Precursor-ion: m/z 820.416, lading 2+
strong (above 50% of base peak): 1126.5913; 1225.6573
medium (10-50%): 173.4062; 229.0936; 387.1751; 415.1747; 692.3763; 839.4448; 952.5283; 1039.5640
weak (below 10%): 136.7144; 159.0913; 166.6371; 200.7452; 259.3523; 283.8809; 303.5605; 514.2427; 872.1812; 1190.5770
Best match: NGGWVSSLFPVSFSR (very high)
PTMs: none; Chemical formula: C76H110N20O21; Monoisotopic mass: 1638.8154 Da; Bonds covered: 7 of 14; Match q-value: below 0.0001; Taxon: Ferrimicrobium acidiphilum; Observed mass: 1638.817 Da
Peak labels: y6 (692.38), y7 (839.44), y8 (952.53), y9 (1039.56), y10 (1126.59), y11 (1225.66), b3 (229.09), b4 (415.17), b5 (514.24), W immonium (159.09)

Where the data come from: The sample was prepared from Ferrimicrobium acidiphilum DSM 19497. Recorded for this sample: strain: DSM 19497; material: cells. Protease used: trypsin. The mass spectrometer used was Orbitrap Fusion, with HCD as the fragmentation method.